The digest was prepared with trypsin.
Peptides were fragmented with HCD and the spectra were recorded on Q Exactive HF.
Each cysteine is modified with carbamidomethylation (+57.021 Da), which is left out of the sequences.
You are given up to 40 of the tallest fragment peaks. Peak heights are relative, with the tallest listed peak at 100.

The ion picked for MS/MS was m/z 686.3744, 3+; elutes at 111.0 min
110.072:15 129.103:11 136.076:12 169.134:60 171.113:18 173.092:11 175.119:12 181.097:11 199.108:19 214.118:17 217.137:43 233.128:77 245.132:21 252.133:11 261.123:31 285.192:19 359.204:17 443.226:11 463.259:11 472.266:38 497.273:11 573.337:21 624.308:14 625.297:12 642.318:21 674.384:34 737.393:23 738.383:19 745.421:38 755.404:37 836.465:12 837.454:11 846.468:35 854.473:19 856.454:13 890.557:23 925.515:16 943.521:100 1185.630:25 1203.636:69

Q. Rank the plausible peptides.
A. VGGVGGTNLVPYPTATTISPR (99%)

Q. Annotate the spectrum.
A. 943.52 y9, 233.13 int(PY-CO), 1203.64 y11, 745.42 y7, 472.27 y9^2, 755.40 b9, 846.47 y8, 674.38 y6, 261.12 int(PY), 1185.63 y11-H2O, 737.39 b9-H2O, 573.34 y5, 642.32 b8, 738.38 b9-NH3, 854.47 b10, 199.11 int(PT), 171.11 int(PT-CO), 214.12 b3, 359.20 y3, 925.52 y9-H2O, 624.31 b8-H2O, 836.47 b10-H2O, 136.08 Y immonium, 625.30 b8-NH3, 175.12 y1, 173.09 int(TA), 463.26 y9-H2O^2, 181.10 int(PT-H2O), 129.10 a2, 837.45 b10-NH3

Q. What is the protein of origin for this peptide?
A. Uncharacterized protein (CHLRE_09g392867v5, A0A2K3DCH9), residues 3526 to 3546; number of other genes with the same peptide: 1.